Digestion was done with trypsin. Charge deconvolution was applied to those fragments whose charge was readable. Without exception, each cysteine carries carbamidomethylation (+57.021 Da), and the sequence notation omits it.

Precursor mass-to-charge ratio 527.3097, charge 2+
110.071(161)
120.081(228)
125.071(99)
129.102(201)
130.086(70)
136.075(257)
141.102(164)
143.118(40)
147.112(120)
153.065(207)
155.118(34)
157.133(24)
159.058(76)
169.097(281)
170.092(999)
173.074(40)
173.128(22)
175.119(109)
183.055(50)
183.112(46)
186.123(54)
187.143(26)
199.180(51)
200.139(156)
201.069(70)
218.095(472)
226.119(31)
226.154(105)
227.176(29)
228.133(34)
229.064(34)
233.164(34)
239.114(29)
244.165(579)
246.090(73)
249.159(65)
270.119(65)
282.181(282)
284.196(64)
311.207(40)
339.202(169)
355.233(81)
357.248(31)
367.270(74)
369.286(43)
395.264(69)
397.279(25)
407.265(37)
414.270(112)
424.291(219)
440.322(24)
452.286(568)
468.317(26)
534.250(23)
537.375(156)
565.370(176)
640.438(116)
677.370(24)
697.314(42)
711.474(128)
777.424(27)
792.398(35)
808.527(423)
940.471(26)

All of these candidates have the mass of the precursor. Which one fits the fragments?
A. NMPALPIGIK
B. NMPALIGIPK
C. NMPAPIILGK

B; NMPALIGIPK. Tally of matched b and y ions: 5 for A, 8 for B and 5 for C.

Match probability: 99%
Fragment assignments:
y2	244.165
int. PALIG	452.286
a2	218.095
y8	808.527
int. PAL	282.181
y1-H2O	129.102
int. PALIGI	565.370
y7	711.474
y1	147.112
y6	640.438
y4	414.270
y2-H2O	226.154
int. ALIG	355.233
b2	246.090
y1-NH3	130.086
int. PALI	395.264
int. LIG	284.196
b2-NH3	229.064
y3	357.248
int. LIGI	397.279